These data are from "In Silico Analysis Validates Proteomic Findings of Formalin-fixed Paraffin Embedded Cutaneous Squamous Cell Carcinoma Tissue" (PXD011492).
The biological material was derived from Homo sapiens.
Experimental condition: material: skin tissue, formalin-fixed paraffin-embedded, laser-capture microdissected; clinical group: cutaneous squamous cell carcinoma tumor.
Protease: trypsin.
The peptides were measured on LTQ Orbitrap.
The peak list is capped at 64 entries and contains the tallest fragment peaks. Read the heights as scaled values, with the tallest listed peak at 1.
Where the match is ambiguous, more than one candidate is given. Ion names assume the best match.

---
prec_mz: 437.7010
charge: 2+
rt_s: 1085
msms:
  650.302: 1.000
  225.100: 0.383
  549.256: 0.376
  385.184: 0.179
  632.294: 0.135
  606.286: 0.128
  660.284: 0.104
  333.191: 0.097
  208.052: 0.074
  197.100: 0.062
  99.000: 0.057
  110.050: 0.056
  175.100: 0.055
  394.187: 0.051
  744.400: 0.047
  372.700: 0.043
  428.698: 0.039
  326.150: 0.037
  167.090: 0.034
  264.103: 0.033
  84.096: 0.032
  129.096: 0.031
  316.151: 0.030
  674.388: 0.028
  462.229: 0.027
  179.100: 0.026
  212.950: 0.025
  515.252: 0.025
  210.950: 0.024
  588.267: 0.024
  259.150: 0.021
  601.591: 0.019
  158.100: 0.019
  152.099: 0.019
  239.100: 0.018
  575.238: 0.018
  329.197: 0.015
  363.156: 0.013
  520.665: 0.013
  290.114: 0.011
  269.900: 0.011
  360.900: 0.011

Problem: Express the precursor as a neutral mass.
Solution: The neutral mass is 873.387 Da, from (m/z − 1.00728) × 2.

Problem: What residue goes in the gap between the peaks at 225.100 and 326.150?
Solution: The gap comes to 101.050. The residue that fits is threonine (T), residue mass 101.048.

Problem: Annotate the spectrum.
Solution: 333.191 [y3 +GTR] | 462.229 [y4 +E] | 549.256 [y5 +S] | 650.302 [y6 +T] | 394.187 [y7^2+ +H] | 225.100 [b2 +SH] | 326.150 [b3 +T] | 632.294 [y6-18] | 385.184 [y7-18^2+] | 197.100 [a2] | 428.698 [precursor-18^2+]

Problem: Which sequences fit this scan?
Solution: SHTSEGTR (99%)

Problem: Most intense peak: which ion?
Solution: The annotation at m/z 650.302 is y6, which stands for the last 6 residues (TSEGTR), charge 1+.